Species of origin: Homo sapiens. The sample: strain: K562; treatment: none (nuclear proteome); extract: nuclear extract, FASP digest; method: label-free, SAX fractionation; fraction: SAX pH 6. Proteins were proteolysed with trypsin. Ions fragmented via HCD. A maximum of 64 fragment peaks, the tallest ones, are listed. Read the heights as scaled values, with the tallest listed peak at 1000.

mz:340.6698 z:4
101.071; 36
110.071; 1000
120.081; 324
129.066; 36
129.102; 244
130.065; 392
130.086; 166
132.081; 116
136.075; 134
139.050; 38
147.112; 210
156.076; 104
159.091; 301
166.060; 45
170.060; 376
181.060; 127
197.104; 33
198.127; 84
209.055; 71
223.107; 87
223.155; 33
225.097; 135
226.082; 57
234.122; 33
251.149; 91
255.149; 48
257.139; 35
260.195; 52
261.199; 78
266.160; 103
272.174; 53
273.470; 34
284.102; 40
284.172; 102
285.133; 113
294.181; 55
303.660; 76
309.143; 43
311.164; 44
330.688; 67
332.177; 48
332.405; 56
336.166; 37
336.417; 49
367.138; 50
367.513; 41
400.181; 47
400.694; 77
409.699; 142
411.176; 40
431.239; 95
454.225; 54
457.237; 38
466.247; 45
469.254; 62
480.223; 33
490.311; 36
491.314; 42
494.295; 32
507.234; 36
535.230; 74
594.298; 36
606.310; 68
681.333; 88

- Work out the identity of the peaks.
  110.071 H immonium; 120.081 F immonium; 159.091 W immonium; 129.102 y1-H2O; 147.112 y1; 130.086 y1-NH3; 409.699 y6^2+; 225.097 b2-H2O; 136.075 Y immonium; 285.133 int. FH; 266.160 y2-H2O; 284.172 y2; 431.239 y3; 251.149 int. LH; 681.333 y5; 400.694 y6-H2O^2+; 535.230 int. HSYF; 226.082 b2-NH3; 336.417 precursor-NH3^4+; 466.247 y7^2+; 311.164 y7^3+; 411.176 b3-H2O; 457.237 y7-H2O^2+; 336.166 precursor-H2O^4+; 594.298 y4; 101.071 a1; 257.139 int. FH-CO; 273.470 y6^3+; 223.155 int. LH-CO

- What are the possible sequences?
  * QNWLHSYFHK, probability 0.99

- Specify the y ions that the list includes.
  y1, y2, y3, y4, y5, y6 and y7.